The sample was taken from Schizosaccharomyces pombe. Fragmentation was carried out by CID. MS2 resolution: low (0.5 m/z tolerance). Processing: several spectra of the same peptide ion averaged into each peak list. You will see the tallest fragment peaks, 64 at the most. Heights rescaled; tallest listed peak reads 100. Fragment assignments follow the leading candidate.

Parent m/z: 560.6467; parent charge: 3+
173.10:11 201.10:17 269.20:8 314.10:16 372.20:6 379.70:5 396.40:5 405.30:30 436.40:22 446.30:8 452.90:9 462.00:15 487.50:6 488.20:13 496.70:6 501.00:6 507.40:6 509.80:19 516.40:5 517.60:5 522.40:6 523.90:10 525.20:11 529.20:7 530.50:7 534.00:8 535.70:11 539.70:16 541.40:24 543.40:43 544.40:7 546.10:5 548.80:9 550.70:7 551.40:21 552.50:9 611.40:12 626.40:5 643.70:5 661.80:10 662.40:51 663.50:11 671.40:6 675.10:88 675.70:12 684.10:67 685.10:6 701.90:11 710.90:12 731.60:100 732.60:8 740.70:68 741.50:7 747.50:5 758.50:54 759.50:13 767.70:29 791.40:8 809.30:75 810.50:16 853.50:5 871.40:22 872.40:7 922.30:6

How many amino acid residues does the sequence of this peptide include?
15 amino acid residues.

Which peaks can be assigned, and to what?
a2 at 173.10 | b2 at 201.10 | b3 at 314.10 | b7²⁺ at 379.70 | y7²⁺ at 405.30 | b8²⁺ at 436.40 | y4 at 446.30 | y8-H2O²⁺ at 452.90 | y8²⁺ at 462.00 | b9²⁺ at 509.80 | b5-H2O at 522.40 | y9²⁺ at 535.70 | b10-H2O²⁺ at 551.40 | b6 at 611.40 | b12²⁺ at 661.80 | y6 at 662.40 | y6 iso1 at 663.50 | y12²⁺ at 684.10 | b13-H2O²⁺ at 701.90 | b13²⁺ at 710.90 | y13-H2O²⁺ at 731.60 | y13²⁺ at 740.70 | b7 or b14-H2O²⁺ at 758.50 | b14²⁺ at 767.70 | y7 at 809.30 | b8-H2O at 853.50 | b8 at 871.40 | b8 iso1 at 872.40

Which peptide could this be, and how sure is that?
SLLPEAFLFTDSVLK
Posterior probability: 99%
Other possibilities: none

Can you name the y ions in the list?
y4, y6, y7, y8, y9, y12 and y13.

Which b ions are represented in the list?
b2, b3, b6, b7, b8, b9, b12, b13 and b14.